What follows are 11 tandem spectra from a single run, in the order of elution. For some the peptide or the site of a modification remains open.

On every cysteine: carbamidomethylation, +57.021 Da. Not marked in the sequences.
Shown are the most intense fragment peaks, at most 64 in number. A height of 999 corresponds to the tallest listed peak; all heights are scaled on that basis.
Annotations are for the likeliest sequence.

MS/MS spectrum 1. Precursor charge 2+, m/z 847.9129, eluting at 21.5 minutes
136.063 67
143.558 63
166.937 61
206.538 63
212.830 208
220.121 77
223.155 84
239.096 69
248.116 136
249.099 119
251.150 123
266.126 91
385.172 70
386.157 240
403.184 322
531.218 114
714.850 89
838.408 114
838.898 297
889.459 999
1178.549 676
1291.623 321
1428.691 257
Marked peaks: y9 = 889.46, y12 +SSD = 1178.55, y13 +I = 1291.62, y14 +H = 1428.69, y14++ = 714.85, b2 +QH = 266.13, b3 +H = 403.18, b2-H2O = 248.12, b2-NH3 = 249.10, b3-H2O = 385.17, b3-NH3 = 386.16, precursor-H2O++ = 838.41, precursor-NH3++ = 838.90, int. HI-CO = 223.16, int. HI = 251.15
Hits:
1. QHHISSDPMSTGAAVR isolated at M+1 (fairly high, 90%)
Chemical formula: C69H112N24O24S
Calculated monoisotopic mass: 1692.8002 Da
Bond coverage: 4 of 15
Protein: Mth938-like domain-containing protein (BruAb1_0904, Q57DL5)
Observed mass: 1693.811 Da (M+1 peak)

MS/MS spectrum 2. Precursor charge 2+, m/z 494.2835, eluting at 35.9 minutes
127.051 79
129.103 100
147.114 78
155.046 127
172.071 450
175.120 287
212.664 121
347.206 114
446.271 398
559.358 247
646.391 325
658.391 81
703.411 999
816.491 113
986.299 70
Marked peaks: y1 +R = 175.12, y3 +AT = 347.21, y4 +V = 446.27, y5 +I = 559.36, y6 +S = 646.39, y7 +G = 703.41, y8 +I = 816.49, b2 +GN = 172.07, b2-NH3 = 155.05
Hits:
1. GNIGSIVATR (high, 99%)
Chemical formula: C41H74N14O14
Calculated monoisotopic mass: 986.5509 Da
Bond coverage: 7 of 9
Protein: D-3-phosphoglycerate dehydrogenase (serA-1, Q57BJ5)
Observed mass: 986.552 Da
Peptide ends: one end was not made by the enzyme

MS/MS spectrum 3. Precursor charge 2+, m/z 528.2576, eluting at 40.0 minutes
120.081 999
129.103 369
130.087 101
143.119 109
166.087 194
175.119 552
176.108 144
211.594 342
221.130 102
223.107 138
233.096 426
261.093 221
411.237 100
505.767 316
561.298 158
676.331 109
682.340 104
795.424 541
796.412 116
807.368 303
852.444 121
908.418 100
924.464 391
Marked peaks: y6 = 682.34, y7 +L = 795.42, y8 +E = 924.46, b2 +ME = 261.09, y1-H2O = 129.10, y1-NH3 = 130.09, a2 = 233.10
Hits:
1. MELEVPTSK and a sodium ion in place of a proton (+21.982 Da), position not fixed by the fragments (low, 40%)
Observed mass: 1054.501 Da

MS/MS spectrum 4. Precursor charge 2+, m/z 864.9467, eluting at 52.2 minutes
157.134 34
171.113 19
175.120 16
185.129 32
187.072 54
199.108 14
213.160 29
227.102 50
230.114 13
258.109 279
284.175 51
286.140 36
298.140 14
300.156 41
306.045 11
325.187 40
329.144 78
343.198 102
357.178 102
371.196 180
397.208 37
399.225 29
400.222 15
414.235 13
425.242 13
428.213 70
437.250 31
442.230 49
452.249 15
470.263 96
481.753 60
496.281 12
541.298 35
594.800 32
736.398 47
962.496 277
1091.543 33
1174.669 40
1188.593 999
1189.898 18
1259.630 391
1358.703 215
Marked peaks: y1 +R = 175.12, y3 +YV = 437.25, y6 +AVE = 736.40, y8 +PE = 962.50, y8++ = 481.75, y9 +E = 1091.54, y10 +P = 1188.59, y10++ = 594.80, y11 +A = 1259.63, y12 +V = 1358.70, b2 +AD = 187.07, b3 +A = 258.11, b4 +I = 371.20, b5 +V = 470.26, b6 +A = 541.30, b5-H2O = 452.25, a3 = 230.11, a4 = 343.20, int. AI-CO = 157.13, int. VA = 171.11, int. AI = 185.13, int. PE-CO = 199.11, int. IV = 213.16, int. PE = 227.10, int. APE = 298.14, int. DAI = 300.16, int. VAPE = 397.21, int. DAIV = 399.23
Hits:
1. ADAIVAPEPEAVEYVR (high, 99%)
Chemical formula: C77H121N19O26
Calculated monoisotopic mass: 1727.8730 Da
Bond coverage: 10 of 15
Observed mass: 1727.879 Da
Peptide ends: one end was not made by the enzyme

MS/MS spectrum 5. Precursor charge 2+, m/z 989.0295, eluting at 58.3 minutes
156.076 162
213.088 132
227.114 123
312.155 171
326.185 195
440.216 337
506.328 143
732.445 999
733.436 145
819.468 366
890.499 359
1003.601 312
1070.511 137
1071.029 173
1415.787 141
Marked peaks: y1 +H = 156.08, y2 +A = 227.11, y3 +V = 326.19, y7 = 732.45, y8 +S = 819.47, y9 +A = 890.50, y10 +L = 1003.60, b10-NH3 = 1070.51, int. PD = 213.09, int. PDV = 312.16, int. PDVQ = 440.22
Hits:
1. VSPDVQANYLASPPLVVAH (fairly high, 90%)
Chemical formula: C90H141N23O27
Calculated monoisotopic mass: 1976.0367 Da
Bond coverage: 7 of 18
Protein: Aconitate hydratase (acnA, Q57FS8)
Observed mass: 1976.044 Da
Peptide ends: one end was not made by the enzyme

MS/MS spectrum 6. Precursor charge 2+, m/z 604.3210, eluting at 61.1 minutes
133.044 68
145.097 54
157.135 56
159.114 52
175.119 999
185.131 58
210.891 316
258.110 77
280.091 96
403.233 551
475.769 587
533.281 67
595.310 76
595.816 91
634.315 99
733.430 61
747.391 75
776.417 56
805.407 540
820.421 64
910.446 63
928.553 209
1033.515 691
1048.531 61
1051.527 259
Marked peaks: nothing assigned
Hits: none found
Observed mass: 1206.627 Da

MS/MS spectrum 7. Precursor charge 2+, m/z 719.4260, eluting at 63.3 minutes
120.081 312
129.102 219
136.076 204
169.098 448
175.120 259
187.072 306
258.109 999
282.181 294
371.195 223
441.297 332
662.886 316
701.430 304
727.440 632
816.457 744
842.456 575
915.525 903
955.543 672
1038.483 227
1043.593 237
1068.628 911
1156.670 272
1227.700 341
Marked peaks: y1 +R = 175.12, y6 = 701.43, y7 +N(+0.98) = 816.46, y8 +V = 915.53, y9 +Q = 1043.59, y10 +L = 1156.67, y11 +A = 1227.70, y12++ +P = 662.89, b3 +IPA = 282.18
Hits:
1. IPALQVN(+0.98)NLLSVR (fairly high, 95%)
Chemical formula: C64H112N18O19
Calculated monoisotopic mass: 1436.8351 Da
Bond coverage: 8 of 12
Protein: Transcriptional regulator, LysR family (BruAb1_1491, Q57C15)
Observed mass: 1436.837 Da

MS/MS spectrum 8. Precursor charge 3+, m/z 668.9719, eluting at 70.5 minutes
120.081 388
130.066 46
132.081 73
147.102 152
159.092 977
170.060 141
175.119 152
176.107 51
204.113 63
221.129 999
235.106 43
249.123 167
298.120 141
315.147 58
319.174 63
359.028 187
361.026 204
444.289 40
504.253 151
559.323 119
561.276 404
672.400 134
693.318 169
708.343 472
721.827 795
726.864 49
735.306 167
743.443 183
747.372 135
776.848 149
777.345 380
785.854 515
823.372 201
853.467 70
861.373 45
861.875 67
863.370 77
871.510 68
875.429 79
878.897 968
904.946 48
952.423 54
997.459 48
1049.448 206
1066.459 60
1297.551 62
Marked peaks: nothing assigned
Hits: none found
Observed mass: 2003.894 Da

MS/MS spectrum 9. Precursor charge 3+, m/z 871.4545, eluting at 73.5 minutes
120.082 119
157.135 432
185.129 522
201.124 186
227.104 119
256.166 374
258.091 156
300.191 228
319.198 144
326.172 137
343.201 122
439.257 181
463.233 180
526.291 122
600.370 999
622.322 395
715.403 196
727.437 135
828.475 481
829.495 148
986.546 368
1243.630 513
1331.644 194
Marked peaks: y3 +TAK = 319.20, y6 +PIA = 600.37, y7 +D = 715.40, y8 +L = 828.48, y10 +SA = 986.55, y12 +PC = 1243.63, y12++ = 622.32, b2 +AI = 185.13, b3 +A = 256.17, y2-NH3 = 201.12, a2 = 157.14, int. PE = 227.10, int. PC = 258.09, int. PEV = 326.17, int. PEVI = 439.26
Hits:
1. AIAVSPEVILMDEPCSALDPIATAK isolated at M+1 (fairly high, 90%)
Chemical formula: C114H191N27O38S2
Calculated monoisotopic mass: 2610.3285 Da
Bond coverage: 8 of 24
Protein: Phosphate import ATP-binding protein PstB (pstB, Q57AC2)
Observed mass: 2611.342 Da (M+1 peak)

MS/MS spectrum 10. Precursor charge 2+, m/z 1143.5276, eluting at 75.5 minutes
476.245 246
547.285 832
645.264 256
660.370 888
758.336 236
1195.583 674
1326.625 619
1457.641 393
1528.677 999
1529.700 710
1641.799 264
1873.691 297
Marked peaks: y5 = 476.25, y6 +A = 547.29, y7 +I = 660.37, y11 = 1195.58, y12 +M = 1326.63, y13 +M = 1457.64, y14 +A = 1528.68, y15 +L = 1641.80, b7 = 645.26, b8 +L = 758.34
Hits:
1. ALGGGCELAMMCDFIIAGSNAK (fairly high, 90%)
Chemical formula: C95H156N26O31S4
Calculated monoisotopic mass: 2285.0313 Da
Bond coverage: 8 of 21
Protein: enoyl-CoA hydratase (BruAb1_2157, Q57A82)
Observed mass: 2285.041 Da
Peptide ends: one end was not made by the enzyme

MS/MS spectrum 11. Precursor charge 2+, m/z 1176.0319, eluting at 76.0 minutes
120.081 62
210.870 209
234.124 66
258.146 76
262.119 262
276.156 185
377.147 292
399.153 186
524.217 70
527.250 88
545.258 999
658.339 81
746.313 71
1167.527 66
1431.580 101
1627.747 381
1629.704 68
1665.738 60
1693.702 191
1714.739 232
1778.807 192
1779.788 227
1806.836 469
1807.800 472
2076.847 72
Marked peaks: y2 +EK = 276.16, y5 +PGD = 545.26, y6 +L = 658.34, y14 = 1627.75, y15 +S = 1714.74, b2 +NF = 262.12, b3 +D = 377.15, b4 +F = 524.22, b12 = 1431.58, b14 +YV = 1693.70, y2-H2O = 258.15, y5-H2O = 527.25, a2 = 234.12, precursor-NH3++ = 1167.53, int. PGDE = 399.15, Imm-F = 120.08
Hits:
1. NFDFLSPWEGTDYVLPGDEK + a sodium ion in place of a proton (+21.982 Da) (site open) (low, 40%)
Observed mass: 2350.049 Da

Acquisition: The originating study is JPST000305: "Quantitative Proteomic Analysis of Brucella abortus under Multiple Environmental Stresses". Derived from Brucella abortus. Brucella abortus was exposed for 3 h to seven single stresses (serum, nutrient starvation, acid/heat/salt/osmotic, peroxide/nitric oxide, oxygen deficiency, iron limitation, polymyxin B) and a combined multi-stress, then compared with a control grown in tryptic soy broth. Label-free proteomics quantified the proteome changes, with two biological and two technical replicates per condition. Sample details: strain: 104-M; material: cells. Enzyme used for proteolysis: trypsin. Instrument: Q Exactive.